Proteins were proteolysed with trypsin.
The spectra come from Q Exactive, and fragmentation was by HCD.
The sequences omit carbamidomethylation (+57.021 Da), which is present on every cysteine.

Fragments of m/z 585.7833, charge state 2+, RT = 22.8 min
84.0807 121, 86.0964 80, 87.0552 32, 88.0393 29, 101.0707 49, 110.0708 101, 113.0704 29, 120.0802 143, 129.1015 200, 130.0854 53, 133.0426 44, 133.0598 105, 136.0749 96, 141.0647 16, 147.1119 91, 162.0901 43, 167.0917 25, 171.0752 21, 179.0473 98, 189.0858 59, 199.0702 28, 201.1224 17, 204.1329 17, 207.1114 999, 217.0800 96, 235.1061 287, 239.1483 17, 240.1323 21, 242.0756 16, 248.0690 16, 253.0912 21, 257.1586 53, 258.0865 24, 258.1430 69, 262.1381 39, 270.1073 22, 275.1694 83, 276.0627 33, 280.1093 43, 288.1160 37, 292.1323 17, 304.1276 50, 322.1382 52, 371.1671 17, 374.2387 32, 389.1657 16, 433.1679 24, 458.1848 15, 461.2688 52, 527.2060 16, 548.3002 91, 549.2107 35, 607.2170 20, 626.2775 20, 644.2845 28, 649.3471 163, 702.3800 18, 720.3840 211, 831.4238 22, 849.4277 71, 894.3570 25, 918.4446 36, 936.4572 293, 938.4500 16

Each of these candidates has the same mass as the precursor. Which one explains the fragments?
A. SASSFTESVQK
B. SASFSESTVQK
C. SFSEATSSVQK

Option: C; peptide: SFSEATSSVQK. Matching b and y ions: 4 for A, 3 for B and 11 for C.

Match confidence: high
Fragment matches: 84.0807 (imm K-NH3) | 101.0707 (imm Q) | 120.0802 (imm F) | 129.1015 (y1-H2O) | 130.0854 (y1-NH3) | 147.1119 (y1) | 171.0752 (internal TS-H2O) | 189.0858 (internal TS) | 199.0702 (internal SE-H2O) | 207.1114 (a2) | 217.0800 (internal SE) | 235.1061 (b2) | 257.1586 (y2-H2O) | 258.1430 (y2-NH3) | 270.1073 (internal SEA-H2O) | 275.1694 (y2) | 288.1160 (internal SEA) | 304.1276 (b3-H2O) | 322.1382 (b3) | 374.2387 (y3) | 389.1657 (internal SEAT) | 433.1679 (b4-H2O) | 461.2688 (y4) | 548.3002 (y5) | 649.3471 (y6) | 702.3800 (y7-H2O) | 720.3840 (y7) | 849.4277 (y8) | 918.4446 (y9-H2O) | 936.4572 (y9)